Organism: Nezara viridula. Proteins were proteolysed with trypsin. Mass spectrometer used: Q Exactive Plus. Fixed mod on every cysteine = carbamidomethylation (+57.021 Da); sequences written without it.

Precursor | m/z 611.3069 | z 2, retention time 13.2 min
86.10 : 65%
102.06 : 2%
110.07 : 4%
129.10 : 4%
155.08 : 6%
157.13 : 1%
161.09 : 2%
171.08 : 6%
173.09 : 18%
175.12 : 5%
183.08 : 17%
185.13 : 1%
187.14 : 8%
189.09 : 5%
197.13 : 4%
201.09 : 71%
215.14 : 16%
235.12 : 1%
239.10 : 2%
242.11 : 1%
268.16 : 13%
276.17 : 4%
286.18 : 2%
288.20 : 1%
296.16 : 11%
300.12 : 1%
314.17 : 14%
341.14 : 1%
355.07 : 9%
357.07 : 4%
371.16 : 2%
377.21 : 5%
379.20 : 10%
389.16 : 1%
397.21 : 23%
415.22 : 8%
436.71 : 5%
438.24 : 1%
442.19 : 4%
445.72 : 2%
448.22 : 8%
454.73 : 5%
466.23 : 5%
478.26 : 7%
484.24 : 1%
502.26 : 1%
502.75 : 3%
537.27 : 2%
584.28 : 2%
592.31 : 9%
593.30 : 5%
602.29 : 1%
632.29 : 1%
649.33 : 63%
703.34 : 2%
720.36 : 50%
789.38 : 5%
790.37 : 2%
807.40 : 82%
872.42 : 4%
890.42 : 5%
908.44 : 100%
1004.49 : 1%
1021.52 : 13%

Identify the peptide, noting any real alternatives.
EAITSAGNTTTR, probability 99%

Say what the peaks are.
imm. L/I 86.10, a_1+ 102.06, internal-AI-CO 157.13, internal-TS-CO 161.09, internal-TS-H2O 171.08, a_2+ 173.09, y_1+ 175.12, b_2-H2O+ 183.08, internal-AI 185.13, internal-IT-CO 187.14, internal-TS 189.09, internal-IT-H2O 197.13, b_2+ 201.09, internal-IT 215.14, y_2+ 276.17, a_3+ 286.18, b_3-H2O+ 296.16, b_3+ 314.17, y_3+ 377.21, b_4-H2O+ 397.21, b_4+ 415.22, y_9-H2O++ 445.72, y_9++ 454.73, y_4+ 478.26, b_5-H2O+ 484.24, y_10-NH3++ 502.75, y_5+ 592.31, y_6-NH3+ 632.29, y_6+ 649.33, y_7-NH3+ 703.34, y_7+ 720.36, y_8-H2O+ 789.38, y_8-NH3+ 790.37, y_8+ 807.40, y_9+ 908.44, y_10-NH3+ 1004.49, y_10+ 1021.52

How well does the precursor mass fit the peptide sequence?
Calculated m/z 611.3071 implies an error of -0.4 ppm.

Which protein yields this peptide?
Winged helix-turn-helix domain-containing protein (NEZAVI_LOCUS12064, A0A9P0HJ01), residues 340 to 351.

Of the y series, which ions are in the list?
y1, y2, y3, y4, y5, y6, y7, y8, y9 and y10.

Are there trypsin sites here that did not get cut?
Count: 0.